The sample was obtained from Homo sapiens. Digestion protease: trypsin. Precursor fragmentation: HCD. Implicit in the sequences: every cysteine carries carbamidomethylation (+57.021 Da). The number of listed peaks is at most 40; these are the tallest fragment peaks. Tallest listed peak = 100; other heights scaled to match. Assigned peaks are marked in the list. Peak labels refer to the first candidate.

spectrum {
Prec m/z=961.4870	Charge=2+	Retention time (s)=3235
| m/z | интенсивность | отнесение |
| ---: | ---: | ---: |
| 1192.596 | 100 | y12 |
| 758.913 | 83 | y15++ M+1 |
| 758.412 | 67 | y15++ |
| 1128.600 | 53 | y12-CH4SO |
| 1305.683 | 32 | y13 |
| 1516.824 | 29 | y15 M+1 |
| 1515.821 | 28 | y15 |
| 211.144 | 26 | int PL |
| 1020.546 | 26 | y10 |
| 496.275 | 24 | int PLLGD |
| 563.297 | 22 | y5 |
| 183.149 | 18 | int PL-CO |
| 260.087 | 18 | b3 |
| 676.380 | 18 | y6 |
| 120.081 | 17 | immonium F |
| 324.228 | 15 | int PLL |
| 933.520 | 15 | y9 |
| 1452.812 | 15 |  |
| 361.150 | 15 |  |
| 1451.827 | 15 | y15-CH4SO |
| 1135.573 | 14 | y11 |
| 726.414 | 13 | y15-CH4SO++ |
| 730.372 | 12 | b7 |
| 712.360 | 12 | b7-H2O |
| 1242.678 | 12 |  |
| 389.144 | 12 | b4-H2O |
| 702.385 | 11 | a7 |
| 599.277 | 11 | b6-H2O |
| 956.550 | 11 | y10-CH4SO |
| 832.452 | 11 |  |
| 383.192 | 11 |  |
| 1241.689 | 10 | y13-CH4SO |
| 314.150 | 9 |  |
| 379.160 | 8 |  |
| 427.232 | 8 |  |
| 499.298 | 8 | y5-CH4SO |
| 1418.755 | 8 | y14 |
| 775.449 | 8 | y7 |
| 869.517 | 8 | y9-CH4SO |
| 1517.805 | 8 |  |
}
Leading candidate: GDSFPLLGDSGTVLGM[Oxidation]ALR [99%]
Modifications: oxidation on M16; Monoisotopic mass: 1920.9615 Da; Matched intensity: 89%; Backbone bonds with an ion: 11 of 18; Protein match: Endonuclease V (ENDOV, Q8N8Q3); Location: 180-198; Protein's organism: Homo sapiens; Measured neutral mass: 1920.959 Da; Stretches of unproven order: G1-S3, G11-T12, G15-R19